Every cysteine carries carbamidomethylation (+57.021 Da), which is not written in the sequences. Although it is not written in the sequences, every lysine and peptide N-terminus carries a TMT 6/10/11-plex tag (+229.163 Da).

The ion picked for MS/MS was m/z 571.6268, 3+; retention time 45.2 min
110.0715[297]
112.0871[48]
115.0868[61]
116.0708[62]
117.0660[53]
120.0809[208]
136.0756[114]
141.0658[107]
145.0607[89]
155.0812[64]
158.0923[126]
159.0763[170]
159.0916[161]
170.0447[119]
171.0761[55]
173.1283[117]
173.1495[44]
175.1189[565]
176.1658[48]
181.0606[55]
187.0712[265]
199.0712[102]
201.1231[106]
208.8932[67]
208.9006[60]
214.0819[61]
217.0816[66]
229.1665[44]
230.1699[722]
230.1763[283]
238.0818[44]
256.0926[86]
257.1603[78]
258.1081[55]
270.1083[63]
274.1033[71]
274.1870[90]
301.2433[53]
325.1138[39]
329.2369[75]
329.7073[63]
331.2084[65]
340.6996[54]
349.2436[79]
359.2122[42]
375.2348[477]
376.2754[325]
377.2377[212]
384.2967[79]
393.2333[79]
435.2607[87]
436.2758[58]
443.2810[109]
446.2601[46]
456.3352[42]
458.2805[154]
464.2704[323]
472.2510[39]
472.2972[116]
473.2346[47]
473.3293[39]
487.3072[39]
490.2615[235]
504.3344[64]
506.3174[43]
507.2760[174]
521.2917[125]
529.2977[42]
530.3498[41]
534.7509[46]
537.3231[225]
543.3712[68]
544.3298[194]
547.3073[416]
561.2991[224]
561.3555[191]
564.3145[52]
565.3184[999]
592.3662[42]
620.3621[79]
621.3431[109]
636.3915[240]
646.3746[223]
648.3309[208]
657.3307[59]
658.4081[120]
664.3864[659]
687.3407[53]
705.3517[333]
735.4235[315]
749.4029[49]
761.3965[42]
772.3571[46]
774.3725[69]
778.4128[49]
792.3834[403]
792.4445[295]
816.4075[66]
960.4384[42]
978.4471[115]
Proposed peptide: FSTVAGESGSADTVR - 0.99
Modified residues: only the fixed ones
Calculated mass: 1711.8580 Da
Cleavages seen: 14 of 14
Observed mass: 1711.859 Da
Order not fixed by the main ion series: none
Assignments: 175.1189: y1+; 274.1870: y2+; 375.2348: y3+; 490.2615: y4+; 561.2991: y5+; 648.3309: y6+; 705.3517: y7+; 792.3834: y8+; 978.4471: y10+; 377.2377: b1+; 464.2704: b2+; 565.3184: b3+; 664.3864: b4+; 735.4235: b5+; 792.4445: b6+; 158.0923: y1-NH3+; 257.1603: y2-NH3+; 472.2510: y4-H2O+; 473.2346: y4-NH3+; 687.3407: y7-H2O+; 774.3725: y8-H2O+; 960.4384: y10-H2O+; 446.2601: b2-H2O+; 547.3073: b3-H2O+; 646.3746: b4-H2O+; 349.2436: a1+; 436.2758: a2+; 537.3231: a3+; 636.3915: a4+; 117.0660: int SG-CO; 141.0658: int SA-H2O; 145.0607: int SG; 159.0763: int SA; 173.1283: int TV-CO; 187.0712: int GE; 199.0712: int ES-H2O; 201.1231: int TV; 217.0816: int ES; 256.0926: int GES-H2O; 258.1081: int AGE; 274.1033: int GES; 112.0871: immonium R-NH3; 120.0809: immonium F; 230.1699: intact tag

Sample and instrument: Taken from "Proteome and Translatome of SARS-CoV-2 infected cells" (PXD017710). The sample is from Homo sapiens. Sample details: run type: fraction series; material: cells; fraction: 3. The protease here was trypsin. Setup: Q Exactive HF, HCD.